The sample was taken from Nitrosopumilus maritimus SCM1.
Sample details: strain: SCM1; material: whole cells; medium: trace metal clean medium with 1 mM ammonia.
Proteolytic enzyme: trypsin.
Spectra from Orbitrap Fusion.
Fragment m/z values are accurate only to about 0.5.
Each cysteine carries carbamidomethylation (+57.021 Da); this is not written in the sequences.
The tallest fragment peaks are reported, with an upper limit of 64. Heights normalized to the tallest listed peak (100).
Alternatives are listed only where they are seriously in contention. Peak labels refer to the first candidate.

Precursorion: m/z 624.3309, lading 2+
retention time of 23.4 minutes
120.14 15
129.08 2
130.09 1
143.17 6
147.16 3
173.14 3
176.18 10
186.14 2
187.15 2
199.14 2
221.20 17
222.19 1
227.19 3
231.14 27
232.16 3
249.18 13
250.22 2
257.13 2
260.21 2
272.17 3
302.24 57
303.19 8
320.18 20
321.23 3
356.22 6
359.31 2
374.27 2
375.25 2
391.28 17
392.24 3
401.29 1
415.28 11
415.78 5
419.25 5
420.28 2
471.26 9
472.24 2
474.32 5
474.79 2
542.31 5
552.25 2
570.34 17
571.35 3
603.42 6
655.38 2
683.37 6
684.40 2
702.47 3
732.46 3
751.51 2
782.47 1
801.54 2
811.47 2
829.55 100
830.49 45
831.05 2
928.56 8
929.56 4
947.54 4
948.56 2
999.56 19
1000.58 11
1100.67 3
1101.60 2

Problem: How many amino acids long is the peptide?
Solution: 11 residues long.

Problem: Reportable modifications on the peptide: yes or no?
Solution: Modifications to report: none.

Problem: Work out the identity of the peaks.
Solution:
147.16,y1
260.21,y2
359.31,y3
474.32,y4
603.42,y5
732.46,y6
829.55,y7
415.28,y7 2+
928.56,y8
999.56,y9
1100.67,y10
249.18,b2
320.18,b3
419.25,b4
1101.60,b10
811.47,y7-H2O
231.14,b2-H2O
401.29,b4-H2O
221.20,a2
391.28,a4
302.24,y5 2+ or b3-H2O
420.28,b4 M+1
830.49,y7 M+1
929.56,y8 M+1
1000.58,y9 M+1

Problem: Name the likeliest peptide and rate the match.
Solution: FTAVPEEDVIK, probability 99%

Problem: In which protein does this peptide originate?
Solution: Replication factor C small subunit (Nmar_0240, A9A308), residues 159 to 169.

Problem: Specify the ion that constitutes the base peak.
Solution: m/z 829.55 is identified as y7, representing the last 7 residues (PEEDVIK), charge 1+.

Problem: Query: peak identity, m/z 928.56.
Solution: m/z 928.56 is y8: the last 8 residues (VPEEDVIK), charge 1+.

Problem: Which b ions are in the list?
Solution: b2, b3, b4 and b10.